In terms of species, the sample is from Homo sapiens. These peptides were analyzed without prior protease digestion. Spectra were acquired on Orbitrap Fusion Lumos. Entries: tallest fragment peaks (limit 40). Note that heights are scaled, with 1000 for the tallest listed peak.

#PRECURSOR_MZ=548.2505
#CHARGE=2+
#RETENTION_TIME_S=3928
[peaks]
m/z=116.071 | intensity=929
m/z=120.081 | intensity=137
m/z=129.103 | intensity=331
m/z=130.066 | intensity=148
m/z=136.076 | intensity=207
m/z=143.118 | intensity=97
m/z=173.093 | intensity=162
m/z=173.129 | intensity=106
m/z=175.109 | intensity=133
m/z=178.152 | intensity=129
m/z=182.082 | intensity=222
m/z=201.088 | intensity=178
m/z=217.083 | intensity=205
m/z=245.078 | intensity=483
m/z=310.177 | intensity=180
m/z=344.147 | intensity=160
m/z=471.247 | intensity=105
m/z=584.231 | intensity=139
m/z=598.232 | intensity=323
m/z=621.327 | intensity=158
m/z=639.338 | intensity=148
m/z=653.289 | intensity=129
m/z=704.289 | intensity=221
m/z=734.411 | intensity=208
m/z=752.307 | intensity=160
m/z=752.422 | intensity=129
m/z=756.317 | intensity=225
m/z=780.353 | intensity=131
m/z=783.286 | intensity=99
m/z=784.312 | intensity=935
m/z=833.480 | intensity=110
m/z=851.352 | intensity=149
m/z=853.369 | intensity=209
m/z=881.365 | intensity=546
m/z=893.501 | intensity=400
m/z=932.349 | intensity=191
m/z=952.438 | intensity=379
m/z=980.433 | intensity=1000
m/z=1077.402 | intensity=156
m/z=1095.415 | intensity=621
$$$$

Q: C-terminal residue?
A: Proline, written P.

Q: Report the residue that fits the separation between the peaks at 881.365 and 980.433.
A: A residue mass of 99.068, that of valine (V), matches the observed gap of 99.068.

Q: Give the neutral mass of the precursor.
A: The calculation (m/z − 1.00728) × 2 returns 1094.486 Da.

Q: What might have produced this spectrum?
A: AEEMHWPVP
Certainty: 0.98

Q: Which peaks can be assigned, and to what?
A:
116.07,y_1+
173.09,a_2+
201.09,b_2+
584.23,int(EMHW)
598.23,b_5+
756.32,a_6+
784.31,b_6+
853.37,a_7+
881.37,b_7+
952.44,a_8+
980.43,b_8+

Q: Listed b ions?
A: b2, b5, b6, b7 and b8.

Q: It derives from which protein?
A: SH3 domain-binding protein 2 (SH3BP2, P78314), residues 3 to 11.